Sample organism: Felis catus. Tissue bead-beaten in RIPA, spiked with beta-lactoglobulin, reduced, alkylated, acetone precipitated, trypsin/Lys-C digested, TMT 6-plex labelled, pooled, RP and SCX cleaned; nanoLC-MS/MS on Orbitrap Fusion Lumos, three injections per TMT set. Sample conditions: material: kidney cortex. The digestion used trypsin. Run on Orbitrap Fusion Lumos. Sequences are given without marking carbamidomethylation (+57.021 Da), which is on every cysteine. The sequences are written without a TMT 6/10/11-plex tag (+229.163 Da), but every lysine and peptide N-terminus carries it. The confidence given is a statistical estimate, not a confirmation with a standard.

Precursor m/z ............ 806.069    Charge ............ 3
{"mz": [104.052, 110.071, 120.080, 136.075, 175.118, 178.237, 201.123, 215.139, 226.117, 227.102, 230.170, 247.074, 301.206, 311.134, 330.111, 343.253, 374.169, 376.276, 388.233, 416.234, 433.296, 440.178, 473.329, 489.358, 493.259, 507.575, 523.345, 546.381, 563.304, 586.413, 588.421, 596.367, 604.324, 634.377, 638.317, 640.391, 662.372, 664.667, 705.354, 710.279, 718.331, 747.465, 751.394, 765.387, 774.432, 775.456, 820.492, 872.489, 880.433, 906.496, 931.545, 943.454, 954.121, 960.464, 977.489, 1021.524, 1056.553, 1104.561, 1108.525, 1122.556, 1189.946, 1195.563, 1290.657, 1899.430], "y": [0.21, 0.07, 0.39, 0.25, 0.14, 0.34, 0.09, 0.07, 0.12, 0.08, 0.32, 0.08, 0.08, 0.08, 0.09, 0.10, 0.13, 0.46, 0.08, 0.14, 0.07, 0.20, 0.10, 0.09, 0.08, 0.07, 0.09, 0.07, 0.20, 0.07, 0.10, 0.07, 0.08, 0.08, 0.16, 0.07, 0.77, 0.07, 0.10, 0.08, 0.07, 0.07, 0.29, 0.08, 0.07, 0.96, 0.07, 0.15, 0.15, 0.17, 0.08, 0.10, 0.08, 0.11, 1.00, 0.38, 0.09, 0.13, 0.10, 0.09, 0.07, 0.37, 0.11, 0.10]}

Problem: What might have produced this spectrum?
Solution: {"ADFVLMDTVSMPEFMANLR": "99%"}

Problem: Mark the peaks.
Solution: 977.489 [y8], 775.456 [b5], 662.372 [b4], 120.080 [immonium F], 1021.524 [b7], 1195.563 [y10], 230.170 [whole tag], 751.394 [y6], 104.052 [immonium M], 563.304 [b3], 906.496 [b6], 880.433 [y7], 416.234 [b2], 175.118 [y1], 374.169 [internal PEF], 1104.561 [b8-H2O], 960.464 [y8-NH3], 1290.657 [b10-H2O], 1108.525 [y9], 201.123 [internal TV], 634.377 [a4], 604.324 [y5], 247.074 [internal MD], 227.102 [internal PE], 301.206 [b1], 747.465 [a5]

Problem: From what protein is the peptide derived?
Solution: Unconventional myosin-Id (MYO1E, A0ABI7Y7B4), residues 12 to 30.

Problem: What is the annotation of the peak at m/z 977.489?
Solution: The peak at m/z 977.489 belongs to y8, i.e. the last 8 residues (PEFMANLR), charge 1+.

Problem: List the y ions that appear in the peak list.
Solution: y1, y5, y6, y7, y8, y9 and y10.